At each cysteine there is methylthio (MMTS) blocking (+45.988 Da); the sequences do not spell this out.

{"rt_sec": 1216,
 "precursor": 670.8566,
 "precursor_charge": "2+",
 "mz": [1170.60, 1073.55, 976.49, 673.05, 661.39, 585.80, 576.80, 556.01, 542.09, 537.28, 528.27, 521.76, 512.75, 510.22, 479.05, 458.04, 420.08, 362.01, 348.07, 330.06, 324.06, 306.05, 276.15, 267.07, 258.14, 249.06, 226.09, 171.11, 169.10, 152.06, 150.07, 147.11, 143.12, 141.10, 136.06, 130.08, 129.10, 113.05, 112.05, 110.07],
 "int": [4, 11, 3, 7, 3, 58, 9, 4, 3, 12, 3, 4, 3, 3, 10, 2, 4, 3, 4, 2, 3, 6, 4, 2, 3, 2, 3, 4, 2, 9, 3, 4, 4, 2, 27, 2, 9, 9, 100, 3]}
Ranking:
1) VAPPAEDKKEEK (secure)
PTMs: none
Formula: C58H97N15O21
Mass error: +0.2 ppm
Cleavages seen: 6 of 11
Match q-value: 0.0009
Measured neutral mass: 1339.699 Da
Residues the ladder does not order: V1-A2, A5-D7, K8-E10
Assigned peaks:
129.10 y1-18
143.12 a2
147.11 y1
258.14 y2-18
276.15 y2
510.22 int PPAED
528.27 y9-18^2
576.80 y10-18^2
585.80 y10^2
661.39 y5
976.49 y8
1073.55 y9
1170.60 y10

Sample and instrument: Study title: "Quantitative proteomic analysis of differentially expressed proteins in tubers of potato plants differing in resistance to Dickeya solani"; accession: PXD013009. Sample source (organism): Solanum tuberosum. Conditions of this sample: material: tuber tissue. The enzyme used for digestion was trypsin. Mass spectrometer used: Q Exactive.